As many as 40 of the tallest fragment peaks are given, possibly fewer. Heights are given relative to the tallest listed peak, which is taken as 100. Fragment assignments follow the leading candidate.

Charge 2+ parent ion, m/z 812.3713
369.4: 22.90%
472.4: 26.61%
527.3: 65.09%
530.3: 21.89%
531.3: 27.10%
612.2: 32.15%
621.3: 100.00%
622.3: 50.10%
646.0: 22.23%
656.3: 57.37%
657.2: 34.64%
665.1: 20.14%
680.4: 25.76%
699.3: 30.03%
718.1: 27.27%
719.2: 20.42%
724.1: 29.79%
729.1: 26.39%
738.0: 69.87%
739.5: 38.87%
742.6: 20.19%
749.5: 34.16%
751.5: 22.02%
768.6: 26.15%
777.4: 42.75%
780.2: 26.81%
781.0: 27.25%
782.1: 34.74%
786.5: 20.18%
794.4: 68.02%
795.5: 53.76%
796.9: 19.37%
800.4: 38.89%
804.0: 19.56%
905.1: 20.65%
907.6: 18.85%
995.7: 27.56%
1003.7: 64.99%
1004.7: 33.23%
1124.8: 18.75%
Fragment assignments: nothing assigned
Candidates: not identified
Precursor neutral mass: 1622.728 Da

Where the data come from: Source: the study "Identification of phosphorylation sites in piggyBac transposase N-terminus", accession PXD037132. Taxon: Homo sapiens. The study examines the nonconserved N-terminus of the piggyBac transposase and its predicted casein kinase phosphorylation sites in relation to transposition. Purified full-length transposase was analysed by LC-MS/MS to identify phosphorylation sites. Recorded for this sample: material: purified piggyBac transposase (excised gel band); extract: in-gel AspN digest. MS used: LTQ Orbitrap Velos. Expect fragment mass errors of up to 0.5 m/z.